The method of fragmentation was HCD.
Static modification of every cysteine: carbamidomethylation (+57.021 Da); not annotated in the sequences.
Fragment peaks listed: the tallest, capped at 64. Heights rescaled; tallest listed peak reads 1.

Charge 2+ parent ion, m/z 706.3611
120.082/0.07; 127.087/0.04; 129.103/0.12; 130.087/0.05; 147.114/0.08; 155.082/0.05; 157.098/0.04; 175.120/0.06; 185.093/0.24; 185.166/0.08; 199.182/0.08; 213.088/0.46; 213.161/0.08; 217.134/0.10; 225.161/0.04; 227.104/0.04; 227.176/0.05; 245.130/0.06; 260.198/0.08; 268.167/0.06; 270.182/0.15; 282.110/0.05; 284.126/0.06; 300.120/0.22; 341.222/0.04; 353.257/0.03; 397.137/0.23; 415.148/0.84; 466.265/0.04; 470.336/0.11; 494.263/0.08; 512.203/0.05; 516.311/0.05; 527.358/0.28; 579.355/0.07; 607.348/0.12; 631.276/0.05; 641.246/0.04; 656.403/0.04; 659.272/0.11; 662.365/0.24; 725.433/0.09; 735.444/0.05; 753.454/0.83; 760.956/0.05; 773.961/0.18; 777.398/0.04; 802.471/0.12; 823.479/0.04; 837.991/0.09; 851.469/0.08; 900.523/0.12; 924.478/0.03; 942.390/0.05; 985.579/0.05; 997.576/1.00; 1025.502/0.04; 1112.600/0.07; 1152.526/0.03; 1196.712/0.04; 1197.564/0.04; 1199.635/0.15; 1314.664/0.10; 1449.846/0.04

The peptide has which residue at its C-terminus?
K (lysine).

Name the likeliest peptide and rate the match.
PDSDPFPEGPLLK (99%)

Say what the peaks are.
147.114 -> y1 | 260.198 -> y2 | 470.336 -> y4 | 527.358 -> y5 | 656.403 -> y6 | 753.454 -> y7 | 900.523 -> y8 | 997.576 -> y9 | 1112.600 -> y10 | 1199.635 -> y11 | 1314.664 -> y12 | 213.088 -> b2 | 300.120 -> b3 | 415.148 -> b4 | 512.203 -> b5 | 659.272 -> b6 | 942.390 -> b9 | 1152.526 -> b11 | 129.103 -> y1-H2O | 130.087 -> y1-NH3 | 735.444 -> y7-H2O | 282.110 -> b3-H2O | 397.137 -> b4-H2O | 185.093 -> a2 | 631.276 -> a6 | 127.087 -> internal GP-CO | 155.082 -> internal GP | 199.182 -> internal LL-CO | 217.134 -> internal PF-CO | 227.104 -> internal PE | 227.176 -> internal LL | 245.130 -> internal PF | 268.167 -> internal GPL | 284.126 -> internal PEG | 494.263 -> internal PEGPL | 607.348 -> internal PEGPLL | 120.082 -> imm F